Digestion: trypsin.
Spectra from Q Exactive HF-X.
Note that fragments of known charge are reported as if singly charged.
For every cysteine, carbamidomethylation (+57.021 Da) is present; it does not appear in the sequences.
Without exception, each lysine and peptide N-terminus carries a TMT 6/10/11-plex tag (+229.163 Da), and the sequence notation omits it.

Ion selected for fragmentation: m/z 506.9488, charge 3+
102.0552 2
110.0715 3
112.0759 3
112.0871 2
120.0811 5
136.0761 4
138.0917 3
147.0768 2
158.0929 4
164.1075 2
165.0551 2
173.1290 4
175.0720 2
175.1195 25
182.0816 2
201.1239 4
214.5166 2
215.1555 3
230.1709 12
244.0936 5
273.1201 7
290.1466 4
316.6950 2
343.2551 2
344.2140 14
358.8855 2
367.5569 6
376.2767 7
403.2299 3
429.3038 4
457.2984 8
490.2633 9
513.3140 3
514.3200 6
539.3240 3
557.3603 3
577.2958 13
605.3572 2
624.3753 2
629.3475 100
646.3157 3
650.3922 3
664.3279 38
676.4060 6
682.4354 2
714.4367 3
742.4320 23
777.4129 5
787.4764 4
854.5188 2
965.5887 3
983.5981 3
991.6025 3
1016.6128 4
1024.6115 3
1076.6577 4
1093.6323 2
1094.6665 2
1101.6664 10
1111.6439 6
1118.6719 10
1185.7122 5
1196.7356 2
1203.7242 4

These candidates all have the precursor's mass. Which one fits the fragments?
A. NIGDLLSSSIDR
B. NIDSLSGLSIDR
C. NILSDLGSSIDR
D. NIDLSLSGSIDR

A fits best.

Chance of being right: 99%
Fragment ions: 175.12 is y1, 290.15 is y2, 403.23 is y3, 490.26 is y4, 577.30 is y5, 664.33 is y6, 777.41 is y7, 344.21 is b1, 457.30 is b2, 514.32 is b3, 629.35 is b4, 742.43 is b5, 158.09 is y1-NH3, 273.12 is y2-NH3, 646.32 is y6-H2O, 429.30 is a2, 714.44 is a5, 147.08 is SS-CO internal, 173.13 is LS-CO internal, 175.07 is SS internal, 201.12 is LS internal, 112.09 is imm. R-NH3, 230.17 is cleaved tag